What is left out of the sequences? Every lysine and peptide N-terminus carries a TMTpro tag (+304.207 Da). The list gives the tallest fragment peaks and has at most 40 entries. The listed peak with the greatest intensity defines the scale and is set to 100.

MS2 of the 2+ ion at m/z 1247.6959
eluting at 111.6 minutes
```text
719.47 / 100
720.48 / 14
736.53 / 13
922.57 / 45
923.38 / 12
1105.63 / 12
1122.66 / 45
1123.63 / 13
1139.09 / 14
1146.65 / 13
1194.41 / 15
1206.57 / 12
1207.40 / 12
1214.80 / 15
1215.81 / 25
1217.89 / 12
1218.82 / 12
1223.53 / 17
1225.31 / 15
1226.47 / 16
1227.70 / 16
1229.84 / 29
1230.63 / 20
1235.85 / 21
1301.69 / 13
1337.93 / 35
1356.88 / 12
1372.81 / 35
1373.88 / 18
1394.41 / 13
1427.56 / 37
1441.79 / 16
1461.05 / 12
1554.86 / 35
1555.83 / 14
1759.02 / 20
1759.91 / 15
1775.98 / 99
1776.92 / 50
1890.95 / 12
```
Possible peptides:
- VSIDPESNIISIWNNGK (confidence 0.90)
Molecular formula: C99[13C]14H182N24[15N]4O34
Cleavages seen: 7 of 16
Order not fixed by the main ion series: V1-I3, P5-N8, S11-I12, N14-K17
Peak identities:
* 719.47 = b4
* 720.48 = b4 isotope
* 736.53 = y4
* 922.57 = y5
* 923.38 = y5 isotope
* 1105.63 = y7-NH3
* 1122.66 = y7
* 1123.63 = y7 isotope
* 1146.65 = b8
* 1218.82 = y8-NH3
* 1235.85 = y8
* 1372.81 = b10
* 1373.88 = b10 isotope
* 1441.79 = b11-H2O
* 1554.86 = b12-H2O
* 1555.83 = b12-H2O isotope
* 1759.02 = b13
* 1759.91 = b13 isotope
* 1775.98 = y13
* 1776.92 = y13 isotope
* 1890.95 = y14

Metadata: Material from Homo sapiens was analysed. HEK293T cells were subjected to Torin1 treatment or withdrawal of single amino acids, and newly synthesized proteins were labelled with azidohomoalanine, enriched on streptavidin and quantified by TMTpro 16plex. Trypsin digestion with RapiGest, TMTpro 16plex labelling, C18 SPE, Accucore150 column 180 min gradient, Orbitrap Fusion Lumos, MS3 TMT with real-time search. Conditions of this sample: strain: HEK293T; material: cultured cells; extract: AHA-labelled newly synthesized proteins, streptavidin enrichment. The protease used was trypsin. Tandem mass spectra were obtained on Orbitrap Fusion Lumos by means of CID fragmentation. Fragments were measured at unit resolution, so match them within 0.5 m/z.